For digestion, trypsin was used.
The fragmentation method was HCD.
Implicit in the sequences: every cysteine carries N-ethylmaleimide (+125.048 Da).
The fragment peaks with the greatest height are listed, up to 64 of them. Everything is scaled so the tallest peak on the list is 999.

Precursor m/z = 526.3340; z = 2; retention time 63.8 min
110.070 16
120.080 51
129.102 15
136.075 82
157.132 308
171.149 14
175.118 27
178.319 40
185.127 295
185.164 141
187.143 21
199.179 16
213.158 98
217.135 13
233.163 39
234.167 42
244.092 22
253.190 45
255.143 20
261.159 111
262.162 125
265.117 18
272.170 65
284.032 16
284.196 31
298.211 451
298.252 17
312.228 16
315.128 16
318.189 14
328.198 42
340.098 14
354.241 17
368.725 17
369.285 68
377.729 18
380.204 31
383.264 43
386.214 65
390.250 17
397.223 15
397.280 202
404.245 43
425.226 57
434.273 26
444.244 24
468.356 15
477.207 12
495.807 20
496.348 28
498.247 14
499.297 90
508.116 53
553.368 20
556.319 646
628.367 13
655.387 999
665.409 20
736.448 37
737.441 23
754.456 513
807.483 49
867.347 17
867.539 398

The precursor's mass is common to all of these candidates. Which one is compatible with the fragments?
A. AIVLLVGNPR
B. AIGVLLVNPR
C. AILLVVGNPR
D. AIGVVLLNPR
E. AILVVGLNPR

AILVVGLNPR, choice E. Matched b and y ions by option: 10 for A, 6 for B, 9 for C, 8 for D and 16 for E.

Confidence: high
Explained peaks: y1 (175.118), y2 (272.170), y3 (386.214), y4 (499.297), y5 (556.319), y6 (655.387), y6^2+ (328.198), y7 (754.456), y7^2+ (377.729), y8 (867.539), y8^2+ (434.273), b2 (185.127), b3 (298.211), b4 (397.280), b5 (496.348), b6 (553.368), y2-17 (255.143), a2 (157.132), a4 (369.285), a5 (468.356), internal LV-28 (185.164), internal LV (213.158), internal LVV (312.228)